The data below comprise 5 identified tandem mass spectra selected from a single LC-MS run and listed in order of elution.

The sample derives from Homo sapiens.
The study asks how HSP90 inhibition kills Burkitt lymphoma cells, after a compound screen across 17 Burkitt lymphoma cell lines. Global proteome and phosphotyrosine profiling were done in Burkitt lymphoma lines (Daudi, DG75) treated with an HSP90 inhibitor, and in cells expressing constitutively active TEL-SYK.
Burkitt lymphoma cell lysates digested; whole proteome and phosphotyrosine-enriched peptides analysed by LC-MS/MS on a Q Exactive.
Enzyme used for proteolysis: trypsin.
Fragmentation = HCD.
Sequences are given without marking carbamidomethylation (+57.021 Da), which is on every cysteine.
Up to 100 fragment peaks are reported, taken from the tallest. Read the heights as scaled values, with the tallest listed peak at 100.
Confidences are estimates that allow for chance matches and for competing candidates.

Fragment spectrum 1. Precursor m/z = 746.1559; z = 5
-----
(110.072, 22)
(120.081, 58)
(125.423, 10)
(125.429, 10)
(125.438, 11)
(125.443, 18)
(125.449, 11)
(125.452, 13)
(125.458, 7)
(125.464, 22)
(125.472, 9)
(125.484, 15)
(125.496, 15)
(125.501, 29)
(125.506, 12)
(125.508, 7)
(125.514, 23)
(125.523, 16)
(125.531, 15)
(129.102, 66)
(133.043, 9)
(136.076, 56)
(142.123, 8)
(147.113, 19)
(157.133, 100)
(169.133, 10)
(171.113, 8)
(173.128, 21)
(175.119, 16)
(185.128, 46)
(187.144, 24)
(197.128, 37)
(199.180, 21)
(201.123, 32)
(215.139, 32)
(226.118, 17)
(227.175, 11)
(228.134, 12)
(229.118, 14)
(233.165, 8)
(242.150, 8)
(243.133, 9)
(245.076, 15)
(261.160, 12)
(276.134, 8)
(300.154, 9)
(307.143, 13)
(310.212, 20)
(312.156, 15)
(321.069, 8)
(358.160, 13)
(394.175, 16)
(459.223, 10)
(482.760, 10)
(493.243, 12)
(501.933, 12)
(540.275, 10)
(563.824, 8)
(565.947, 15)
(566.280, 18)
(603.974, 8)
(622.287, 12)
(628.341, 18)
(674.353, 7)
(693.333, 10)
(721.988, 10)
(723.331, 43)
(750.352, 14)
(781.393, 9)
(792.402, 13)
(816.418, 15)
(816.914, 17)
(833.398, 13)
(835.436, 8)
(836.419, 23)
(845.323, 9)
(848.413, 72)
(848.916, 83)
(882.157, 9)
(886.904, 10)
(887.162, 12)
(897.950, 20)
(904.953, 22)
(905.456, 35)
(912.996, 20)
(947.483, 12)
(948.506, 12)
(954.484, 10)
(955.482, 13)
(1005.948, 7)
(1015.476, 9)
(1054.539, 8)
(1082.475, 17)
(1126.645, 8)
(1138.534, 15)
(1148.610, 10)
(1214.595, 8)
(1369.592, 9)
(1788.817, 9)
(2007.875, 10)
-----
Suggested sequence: ALEDLAGFKELFQTPGHTEESMTDDKITEVSCK
Match confidence: 90%
Also possible: n/a
Modifications: only the fixed ones | Explained intensity: 31% | Bonds covered: 12 of 32 | Measured neutral mass: 3725.743 Da
Ion assignments: 110.072 -> imm(H), 120.081 -> imm(F), 129.102 -> y1-H2O+, 133.043 -> imm(C(cam)), 147.113 -> y1+, 157.133 -> a2+, 185.128 -> b2+, 242.150 -> int. LAG, 276.134 -> int. AGF, 300.154 -> int. DLA, 307.143 -> y2+, 358.160 -> int. LED, 394.175 -> y3+, 482.760 -> y8++, 493.243 -> y4+, 540.275 -> y9++, 622.287 -> y5+, 721.988 -> y19+++, 723.331 -> y6+, 836.419 -> y7+, 947.483 -> y8-NH3+, 1082.475 -> y19++, 1138.534 -> y30+++

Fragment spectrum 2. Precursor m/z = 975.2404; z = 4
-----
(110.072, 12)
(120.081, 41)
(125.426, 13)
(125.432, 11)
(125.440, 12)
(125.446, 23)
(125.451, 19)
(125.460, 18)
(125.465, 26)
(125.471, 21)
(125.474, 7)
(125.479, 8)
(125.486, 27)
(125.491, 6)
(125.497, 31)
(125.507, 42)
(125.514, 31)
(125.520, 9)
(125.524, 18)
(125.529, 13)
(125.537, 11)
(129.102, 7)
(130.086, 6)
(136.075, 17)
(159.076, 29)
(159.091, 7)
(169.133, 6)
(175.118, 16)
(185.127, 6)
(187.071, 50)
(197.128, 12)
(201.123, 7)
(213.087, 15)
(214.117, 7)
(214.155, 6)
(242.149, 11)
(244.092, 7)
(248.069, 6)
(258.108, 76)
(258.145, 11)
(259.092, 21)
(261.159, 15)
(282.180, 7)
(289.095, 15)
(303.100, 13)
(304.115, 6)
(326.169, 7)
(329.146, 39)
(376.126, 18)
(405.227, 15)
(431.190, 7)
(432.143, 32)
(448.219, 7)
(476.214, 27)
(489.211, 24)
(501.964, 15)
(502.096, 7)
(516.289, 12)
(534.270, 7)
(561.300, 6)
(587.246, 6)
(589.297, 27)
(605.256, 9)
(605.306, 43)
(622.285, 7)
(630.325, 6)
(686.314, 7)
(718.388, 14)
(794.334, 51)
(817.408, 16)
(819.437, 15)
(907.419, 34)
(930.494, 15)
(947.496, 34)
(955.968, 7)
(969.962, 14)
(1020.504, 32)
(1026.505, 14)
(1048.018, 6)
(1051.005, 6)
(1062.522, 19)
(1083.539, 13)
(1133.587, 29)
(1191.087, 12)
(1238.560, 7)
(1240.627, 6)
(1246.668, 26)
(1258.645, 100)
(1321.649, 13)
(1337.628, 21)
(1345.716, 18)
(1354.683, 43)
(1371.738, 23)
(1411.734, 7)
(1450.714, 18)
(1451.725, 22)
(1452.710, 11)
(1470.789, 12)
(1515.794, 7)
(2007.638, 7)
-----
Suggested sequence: DAAAFLLSCQIPGLVKDCMEHAVLPVDGATLAEVMR
Match confidence: 90%
Also possible: n/a
Modifications: only the fixed ones | Explained intensity: 40% | Bonds covered: 17 of 35 | Measured neutral mass: 3896.932 Da
Ion assignments: 110.072 -> imm(H), 120.081 -> imm(F), 159.076 -> a2+, 175.118 -> y1+, 187.071 -> b2+, 214.117 -> int. AAA, 244.092 -> int. DGA, 258.108 -> b3+, 329.146 -> b4+, 376.126 -> int. SCQ, 405.227 -> y3+, 448.219 -> a5+, 476.214 -> b5+, 489.211 -> int. LSCQ, 534.270 -> y4+, 561.300 -> a6+, 589.297 -> b6+, 605.306 -> y5+, 718.388 -> y6+, 819.437 -> y7+, 947.496 -> y9+, 1062.522 -> y10+, 1240.627 -> y12-H2O+, 1258.645 -> y12+, 1354.683 -> y25++, 1371.738 -> y13+, 1470.789 -> y14+

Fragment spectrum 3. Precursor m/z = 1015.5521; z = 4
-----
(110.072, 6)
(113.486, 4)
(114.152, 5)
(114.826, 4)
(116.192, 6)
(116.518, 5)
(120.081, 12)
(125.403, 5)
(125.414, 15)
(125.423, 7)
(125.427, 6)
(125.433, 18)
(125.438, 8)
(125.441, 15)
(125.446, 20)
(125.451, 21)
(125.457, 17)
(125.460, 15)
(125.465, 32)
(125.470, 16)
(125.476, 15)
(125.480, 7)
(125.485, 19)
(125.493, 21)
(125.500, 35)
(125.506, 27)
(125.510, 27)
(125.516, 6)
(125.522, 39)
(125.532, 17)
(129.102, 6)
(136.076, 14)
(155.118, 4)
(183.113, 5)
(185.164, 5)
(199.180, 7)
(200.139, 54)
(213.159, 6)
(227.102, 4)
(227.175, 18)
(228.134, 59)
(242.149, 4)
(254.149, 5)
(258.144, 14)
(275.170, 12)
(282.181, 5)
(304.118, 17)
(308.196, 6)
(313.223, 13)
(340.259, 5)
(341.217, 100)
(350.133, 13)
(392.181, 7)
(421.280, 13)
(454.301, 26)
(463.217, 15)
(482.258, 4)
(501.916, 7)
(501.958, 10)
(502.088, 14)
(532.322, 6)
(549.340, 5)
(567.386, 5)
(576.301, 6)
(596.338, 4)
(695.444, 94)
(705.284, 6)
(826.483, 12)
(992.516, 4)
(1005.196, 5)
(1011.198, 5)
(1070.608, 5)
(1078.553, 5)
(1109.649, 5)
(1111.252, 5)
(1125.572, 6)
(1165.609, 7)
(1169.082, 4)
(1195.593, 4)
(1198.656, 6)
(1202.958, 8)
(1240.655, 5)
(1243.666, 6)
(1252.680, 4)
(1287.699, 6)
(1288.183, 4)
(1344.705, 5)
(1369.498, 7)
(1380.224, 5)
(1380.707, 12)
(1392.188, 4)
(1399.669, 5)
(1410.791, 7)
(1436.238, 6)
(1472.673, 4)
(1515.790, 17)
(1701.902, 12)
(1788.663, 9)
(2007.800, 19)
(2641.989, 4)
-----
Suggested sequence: NLLILYDAIGTLADSVGHHLNKPEYIQMLMPPLIQK
Match confidence: 90%
Also possible: n/a
Modifications: none | Explained intensity: 42% | Bonds covered: 14 of 35 | Measured neutral mass: 4058.179 Da
Ion assignments: 110.072 -> imm(H), 129.102 -> y1-H2O+, 136.076 -> imm(Y), 200.139 -> a2+, 228.134 -> b2+, 242.149 -> int. AIG, 258.144 -> y2-NH3+, 275.170 -> y2+, 308.196 -> int. PPL, 313.223 -> a3+, 340.259 -> int. LLI, 341.217 -> b3+, 350.133 -> int. YDA, 392.181 -> int. LYD, 421.280 -> int. PPLI, 454.301 -> b4+, 463.217 -> int. LYDA, 549.340 -> int. PPLIQ, 567.386 -> b5+, 695.444 -> y6+, 826.483 -> y7+, 1070.608 -> y9+, 1165.609 -> y19++, 1198.656 -> y10+, 1243.666 -> y21++, 1344.705 -> y23++, 1380.224 -> y24++, 1515.790 -> y27++

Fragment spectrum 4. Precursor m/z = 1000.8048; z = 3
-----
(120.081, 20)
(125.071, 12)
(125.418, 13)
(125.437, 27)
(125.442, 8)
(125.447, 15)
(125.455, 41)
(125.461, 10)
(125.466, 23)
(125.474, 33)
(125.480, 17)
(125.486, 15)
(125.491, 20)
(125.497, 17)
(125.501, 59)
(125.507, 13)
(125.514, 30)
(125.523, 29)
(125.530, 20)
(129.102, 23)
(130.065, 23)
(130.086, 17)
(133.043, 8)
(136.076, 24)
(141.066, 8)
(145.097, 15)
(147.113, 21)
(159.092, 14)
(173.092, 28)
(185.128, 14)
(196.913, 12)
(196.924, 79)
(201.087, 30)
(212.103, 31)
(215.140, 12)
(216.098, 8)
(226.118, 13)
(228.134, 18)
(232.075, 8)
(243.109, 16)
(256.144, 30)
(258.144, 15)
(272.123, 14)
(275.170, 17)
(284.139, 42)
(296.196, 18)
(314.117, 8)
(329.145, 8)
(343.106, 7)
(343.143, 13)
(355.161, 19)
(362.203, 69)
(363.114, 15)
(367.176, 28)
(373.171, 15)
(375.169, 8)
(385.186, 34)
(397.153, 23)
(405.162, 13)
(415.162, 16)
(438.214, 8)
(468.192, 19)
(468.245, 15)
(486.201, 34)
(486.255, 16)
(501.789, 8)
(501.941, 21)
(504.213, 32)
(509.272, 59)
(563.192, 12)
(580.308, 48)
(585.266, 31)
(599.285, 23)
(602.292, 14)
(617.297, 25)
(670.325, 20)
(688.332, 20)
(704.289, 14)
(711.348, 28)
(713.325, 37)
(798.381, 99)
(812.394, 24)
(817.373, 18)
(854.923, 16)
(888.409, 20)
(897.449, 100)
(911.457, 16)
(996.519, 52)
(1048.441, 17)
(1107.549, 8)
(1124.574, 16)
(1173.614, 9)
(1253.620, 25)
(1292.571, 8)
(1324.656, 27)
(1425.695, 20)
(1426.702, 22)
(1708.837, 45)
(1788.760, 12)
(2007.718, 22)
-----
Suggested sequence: EAMTAIAEACMLPWTAEQVVSMAFSQK
Match confidence: 99%
Also possible: n/a
Modifications: only the fixed ones | Explained intensity: 60% | Bonds covered: 22 of 26 | Measured neutral mass: 2999.393 Da
Ion assignments: 120.081 -> imm(F), 129.102 -> y1-H2O+, 130.086 -> y1-NH3+, 133.043 -> imm(C(cam)), 147.113 -> y1+, 159.092 -> imm(W), 173.092 -> a2+, 185.128 -> int. AI, 201.087 -> b2+, 216.098 -> int. SQ, 228.134 -> int. QV, 232.075 -> int. AC, 256.144 -> int. PW-CO, 258.144 -> y2-NH3+, 272.123 -> int. AEA, 275.170 -> y2+, 284.139 -> int. PW, 314.117 -> b3-H2O+, 329.145 -> int. AEQ, 362.203 -> y3+, 363.114 -> int. ACM, 367.176 -> int. PWT-H2O, 375.169 -> int. AMTA, 385.186 -> int. PWT, 405.162 -> int. CML, 415.162 -> b4-H2O+, 486.201 -> b5-H2O+, 504.213 -> b5+, 509.272 -> y4+, 580.308 -> y5+, 585.266 -> int. PWTAE, 599.285 -> b6-H2O+, 617.297 -> b6+, 670.325 -> b7-H2O+, 688.332 -> b7+, 711.348 -> y6+, 713.325 -> int. PWTAEQ, 798.381 -> y7+, 817.373 -> b8+, 854.923 -> y15++, 888.409 -> b9+, 897.449 -> y8+, 911.457 -> y16++, 996.519 -> y9+, 1048.441 -> b10+, 1107.549 -> y10-NH3+, 1124.574 -> y10+, 1253.620 -> y11+, 1292.571 -> b12+, 1324.656 -> y12+, 1425.695 -> y13+, 1426.702 -> y13+ 13C, 1708.837 -> y15+

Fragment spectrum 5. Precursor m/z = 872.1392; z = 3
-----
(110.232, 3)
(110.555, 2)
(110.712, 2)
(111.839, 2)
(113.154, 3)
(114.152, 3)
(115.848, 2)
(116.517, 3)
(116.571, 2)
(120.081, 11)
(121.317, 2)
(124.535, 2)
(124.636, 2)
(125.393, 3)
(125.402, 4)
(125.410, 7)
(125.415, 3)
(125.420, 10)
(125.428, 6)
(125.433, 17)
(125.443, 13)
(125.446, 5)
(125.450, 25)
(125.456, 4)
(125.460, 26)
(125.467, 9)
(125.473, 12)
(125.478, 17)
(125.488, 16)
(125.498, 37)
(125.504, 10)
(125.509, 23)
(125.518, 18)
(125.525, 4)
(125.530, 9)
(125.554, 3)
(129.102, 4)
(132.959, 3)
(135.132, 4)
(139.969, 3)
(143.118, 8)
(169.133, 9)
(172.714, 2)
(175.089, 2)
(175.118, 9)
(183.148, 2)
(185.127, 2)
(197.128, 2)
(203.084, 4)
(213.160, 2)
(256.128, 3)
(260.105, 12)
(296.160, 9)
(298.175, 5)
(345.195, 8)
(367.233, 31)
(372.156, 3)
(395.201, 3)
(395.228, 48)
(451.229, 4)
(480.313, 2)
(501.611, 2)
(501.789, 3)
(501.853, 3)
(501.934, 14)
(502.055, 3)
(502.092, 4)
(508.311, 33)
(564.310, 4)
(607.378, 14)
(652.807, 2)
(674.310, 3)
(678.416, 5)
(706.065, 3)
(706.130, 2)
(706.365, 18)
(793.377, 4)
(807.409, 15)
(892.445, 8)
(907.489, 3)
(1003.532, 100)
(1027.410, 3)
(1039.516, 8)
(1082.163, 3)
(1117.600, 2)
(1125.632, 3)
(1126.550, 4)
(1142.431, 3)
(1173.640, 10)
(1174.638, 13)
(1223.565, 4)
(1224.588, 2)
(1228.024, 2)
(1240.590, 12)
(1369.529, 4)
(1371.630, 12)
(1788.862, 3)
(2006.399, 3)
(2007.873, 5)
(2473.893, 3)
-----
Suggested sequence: (-17.03)-QLAVLVAFSSVTNQGLPVTPTFWR
Match confidence: 90%
Also possible: n/a
Modifications: cyclisation to pyroglutamate on the N-terminus | Explained intensity: 39% | Bonds covered: 10 of 23 | Measured neutral mass: 2613.396 Da
Ion assignments: 120.081 -> imm(F), 175.118 -> y1+, 197.128 -> a2+, 296.160 -> b3+, 298.175 -> int. PVT, 367.233 -> a4+, 395.201 -> y6-H2O++, 395.228 -> b4+, 480.313 -> a5+, 508.311 -> b5+, 607.378 -> b6+, 678.416 -> b7+, 706.365 -> y5+, 807.409 -> y6+, 1003.532 -> y8+, 1173.640 -> y10+, 1174.638 -> y10+ 13C